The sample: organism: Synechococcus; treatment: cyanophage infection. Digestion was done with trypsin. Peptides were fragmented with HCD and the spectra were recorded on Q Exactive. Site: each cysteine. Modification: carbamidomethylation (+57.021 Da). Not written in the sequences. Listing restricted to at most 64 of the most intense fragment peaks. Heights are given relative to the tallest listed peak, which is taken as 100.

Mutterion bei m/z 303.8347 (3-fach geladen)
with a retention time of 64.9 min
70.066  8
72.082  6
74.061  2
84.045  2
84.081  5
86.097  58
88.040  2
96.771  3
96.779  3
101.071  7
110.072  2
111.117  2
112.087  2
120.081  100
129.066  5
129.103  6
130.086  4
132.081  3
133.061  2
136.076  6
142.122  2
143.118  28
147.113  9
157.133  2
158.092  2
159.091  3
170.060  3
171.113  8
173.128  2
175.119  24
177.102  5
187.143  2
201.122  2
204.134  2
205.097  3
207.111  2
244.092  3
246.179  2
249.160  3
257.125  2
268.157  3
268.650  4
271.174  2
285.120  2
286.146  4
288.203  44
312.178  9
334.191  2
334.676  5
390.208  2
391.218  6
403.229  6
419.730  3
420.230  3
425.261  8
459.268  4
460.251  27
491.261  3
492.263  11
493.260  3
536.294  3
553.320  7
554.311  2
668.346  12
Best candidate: AGLDQLHR
Confidence: firm, 99%
Modifications: none; Precursor error: -0.6 ppm; Share of listed intensity explained: 32%; Precursor neutral mass: 908.482 Da; Order not shown by the fragments: none
Fragment assignments: 84.045 immonium Q-NH3 | 86.097 immonium L/I | 88.040 immonium D | 101.071 a2 | 110.072 immonium H | 112.087 immonium R-NH3 | 129.066 b2 | 158.092 y1-NH3 | 175.119 y1 | 268.650 y4-NH3^2 | 312.178 y2 | 334.676 y5^2 | 391.218 y6^2 | 419.730 y7^2 | 420.230 y7^2 13C | 425.261 y3 | 536.294 y4-NH3 | 553.320 y4 | 668.346 y5